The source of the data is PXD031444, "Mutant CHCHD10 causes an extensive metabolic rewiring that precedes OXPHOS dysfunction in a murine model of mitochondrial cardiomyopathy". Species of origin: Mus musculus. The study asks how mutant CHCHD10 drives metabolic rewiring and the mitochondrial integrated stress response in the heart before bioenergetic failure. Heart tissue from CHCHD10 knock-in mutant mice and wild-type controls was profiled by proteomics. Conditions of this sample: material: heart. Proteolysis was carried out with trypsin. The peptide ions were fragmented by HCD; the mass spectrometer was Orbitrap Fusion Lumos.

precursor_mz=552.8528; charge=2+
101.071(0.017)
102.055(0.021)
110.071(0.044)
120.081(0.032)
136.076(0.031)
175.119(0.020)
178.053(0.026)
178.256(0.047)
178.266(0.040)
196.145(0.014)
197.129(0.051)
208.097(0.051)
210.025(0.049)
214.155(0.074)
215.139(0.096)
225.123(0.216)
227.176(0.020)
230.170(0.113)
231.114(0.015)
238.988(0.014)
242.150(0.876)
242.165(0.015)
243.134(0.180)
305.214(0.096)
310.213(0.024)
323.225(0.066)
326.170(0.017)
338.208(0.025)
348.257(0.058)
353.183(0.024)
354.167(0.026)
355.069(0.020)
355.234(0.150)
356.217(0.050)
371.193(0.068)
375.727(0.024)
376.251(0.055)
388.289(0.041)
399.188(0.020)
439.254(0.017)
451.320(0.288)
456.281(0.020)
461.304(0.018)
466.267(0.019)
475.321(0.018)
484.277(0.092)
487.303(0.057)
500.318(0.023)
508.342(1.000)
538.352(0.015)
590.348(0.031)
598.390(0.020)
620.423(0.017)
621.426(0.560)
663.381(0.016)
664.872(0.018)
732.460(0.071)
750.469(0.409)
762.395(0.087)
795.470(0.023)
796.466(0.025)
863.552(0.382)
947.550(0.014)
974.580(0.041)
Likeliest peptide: LQIELGK[TMTpro]
Certainty: 0.65
Could also be: LQIEIGK[TMTpro] 0.30
The sequence fits with Ile and with Leu.
Assignments, taking the likeliest candidate: imm(Q) 101.071; imm(E) 102.055; a2 214.155; int(IE-CO) 215.139; b2-NH3 225.123; b2 242.150; int(IE) 243.134; intact tag 305.214; b3-NH3 338.208; int(QIE-H2O) 353.183; b3 355.234; int(IEL) 356.217; int(QIE) 371.193; y1 451.320; a4 456.281; b4-H2O 466.267; b4 484.277; y6-H2O^2+ 487.303; y2 508.342; y3 621.426; y4-H2O 732.460; y4 750.469; y5 863.552; y6-NH3 974.580